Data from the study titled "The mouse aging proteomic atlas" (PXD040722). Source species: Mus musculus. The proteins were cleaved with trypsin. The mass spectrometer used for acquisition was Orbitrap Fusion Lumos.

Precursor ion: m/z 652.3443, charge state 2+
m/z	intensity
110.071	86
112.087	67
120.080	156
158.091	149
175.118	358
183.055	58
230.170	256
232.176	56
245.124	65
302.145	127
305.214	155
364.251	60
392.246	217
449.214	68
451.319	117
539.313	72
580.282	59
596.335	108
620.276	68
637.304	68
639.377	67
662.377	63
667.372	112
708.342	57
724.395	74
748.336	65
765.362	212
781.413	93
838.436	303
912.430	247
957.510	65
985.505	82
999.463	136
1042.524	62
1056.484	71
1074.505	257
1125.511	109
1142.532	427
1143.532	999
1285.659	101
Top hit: [TMTpro]-SFGAGGGFGSR
Estimated probability: 0.90
Other possibilities: -
Mods: a TMTpro tag on the N-terminus; Chemical formula: C51[13C]7H87N15[15N]2O17; Theoretical neutral mass: 1302.6641 Da; Bond coverage: 10 of 10; Source protein: Keratin, type II cytoskeletal 1 (KRT1, P04264); Protein's organism: Homo sapiens; Precursor neutral mass: 1302.674 Da; Termini: one end was not made by the enzyme; Order taken from the database: none
Assignments:
175.118  y1
580.282  y6
637.304  y7
708.342  y8
765.362  y9
912.430  y10
392.246  b1
539.313  b2
596.335  b3
667.372  b4
724.395  b5
781.413  b6
838.436  b7
985.505  b8
1042.524  b9
158.091  y1-NH3
245.124  y2-NH3
302.145  y3-NH3
449.214  y4-NH3
620.276  y7-NH3
748.336  y9-NH3
364.251  a1
639.377  a4
957.510  a8
112.087  imm. R-NH3
120.080  imm. F
305.214  tag ion